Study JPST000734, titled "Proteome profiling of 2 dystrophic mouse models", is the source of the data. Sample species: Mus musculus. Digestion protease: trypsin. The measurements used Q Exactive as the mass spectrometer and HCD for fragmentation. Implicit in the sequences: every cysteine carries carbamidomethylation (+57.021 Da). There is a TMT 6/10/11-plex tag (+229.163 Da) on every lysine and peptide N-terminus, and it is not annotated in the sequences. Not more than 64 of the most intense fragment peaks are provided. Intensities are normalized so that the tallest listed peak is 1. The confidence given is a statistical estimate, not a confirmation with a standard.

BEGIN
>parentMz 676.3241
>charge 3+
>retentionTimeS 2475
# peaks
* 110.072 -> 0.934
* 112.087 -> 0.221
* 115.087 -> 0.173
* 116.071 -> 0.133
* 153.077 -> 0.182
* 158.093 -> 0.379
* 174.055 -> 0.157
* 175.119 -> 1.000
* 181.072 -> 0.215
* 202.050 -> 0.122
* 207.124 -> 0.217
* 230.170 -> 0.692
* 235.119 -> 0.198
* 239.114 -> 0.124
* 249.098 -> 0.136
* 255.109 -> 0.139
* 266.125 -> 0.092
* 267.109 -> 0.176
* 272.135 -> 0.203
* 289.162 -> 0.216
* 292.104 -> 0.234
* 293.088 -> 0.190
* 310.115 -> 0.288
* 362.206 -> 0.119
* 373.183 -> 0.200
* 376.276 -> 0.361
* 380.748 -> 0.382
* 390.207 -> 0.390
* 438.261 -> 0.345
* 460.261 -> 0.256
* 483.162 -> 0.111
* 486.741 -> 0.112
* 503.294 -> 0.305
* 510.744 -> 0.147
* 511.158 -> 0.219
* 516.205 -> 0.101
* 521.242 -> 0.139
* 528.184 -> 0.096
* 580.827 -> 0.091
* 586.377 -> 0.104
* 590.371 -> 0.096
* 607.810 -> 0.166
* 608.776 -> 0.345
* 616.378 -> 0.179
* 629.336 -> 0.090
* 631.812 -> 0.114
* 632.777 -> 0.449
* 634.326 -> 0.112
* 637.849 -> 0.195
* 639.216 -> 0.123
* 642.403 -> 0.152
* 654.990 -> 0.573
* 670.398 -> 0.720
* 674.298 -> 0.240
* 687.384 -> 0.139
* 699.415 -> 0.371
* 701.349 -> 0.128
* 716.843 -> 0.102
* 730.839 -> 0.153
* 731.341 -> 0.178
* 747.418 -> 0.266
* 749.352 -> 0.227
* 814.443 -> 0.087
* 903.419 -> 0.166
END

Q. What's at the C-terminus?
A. Arginine [R].

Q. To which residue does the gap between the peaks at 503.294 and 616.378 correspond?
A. The gap comes to 113.084. The residue that fits is leucine or isoleucine (L/I), residue mass 113.084.

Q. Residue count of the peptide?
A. Length: 15 residues.

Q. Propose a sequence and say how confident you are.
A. CMLDRDEDM[+15.9949]LITGGR [0.99]

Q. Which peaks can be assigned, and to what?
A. 112.087 is R-17 immonium, 158.093 is y1-17, 175.119 is y1, 230.170 is intact tag, 272.135 is y3-17, 289.162 is y3, 362.206 is a1, 373.183 is y4-17, 503.294 is y5, 510.744 is b6^2, 516.205 is int. DRDE, 521.242 is b2, 616.378 is y6, 632.777 is b8^2, 634.326 is b3, 654.990 is precursor-64^3, 699.415 is y7-64, 731.341 is b4-18, 749.352 is b4, 814.443 is y8-64

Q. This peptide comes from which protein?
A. Xanthine dehydrogenase/oxidase (Xdh, Q00519), residues 828 to 842.

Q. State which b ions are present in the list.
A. b2, b3, b4, b6 and b8.

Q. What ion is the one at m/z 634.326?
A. mz=634.326; ion=b3; description=the first 3 residues (CML), charge 1+

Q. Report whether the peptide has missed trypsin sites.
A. The peptide has 1, after R5.